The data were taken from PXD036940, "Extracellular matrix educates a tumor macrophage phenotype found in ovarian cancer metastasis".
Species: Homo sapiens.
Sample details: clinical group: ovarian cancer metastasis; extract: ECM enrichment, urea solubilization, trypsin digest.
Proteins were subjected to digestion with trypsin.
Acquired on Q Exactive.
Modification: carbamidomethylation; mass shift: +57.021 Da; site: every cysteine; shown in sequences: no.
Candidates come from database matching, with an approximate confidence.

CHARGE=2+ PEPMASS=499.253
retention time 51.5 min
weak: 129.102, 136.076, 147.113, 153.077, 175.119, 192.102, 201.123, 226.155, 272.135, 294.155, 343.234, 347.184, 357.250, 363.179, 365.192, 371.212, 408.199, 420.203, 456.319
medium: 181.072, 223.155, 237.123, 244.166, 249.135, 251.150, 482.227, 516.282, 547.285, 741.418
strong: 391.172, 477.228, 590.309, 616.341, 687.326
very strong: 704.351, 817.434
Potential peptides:
1. [+43.0058]-HLNLGMNR | good, 90%
PTMs: carbamylation on the N-terminus
Calculated monoisotopic mass: 996.4923 Da
Cleavages seen: 6 of 7
Taxon: Homo sapiens
Observed mass: 996.491 Da
Stretches of unproven order: M6-N7
Peak labels:
ion	m/z
y1	175.119
y3	420.203
y4	477.228
y5	590.309
y6	704.351
y7	817.434
b1	181.072
b2	294.155
b3	408.199
y2-NH3	272.135
y6-NH3	687.326
b3-NH3	391.172
a1	153.077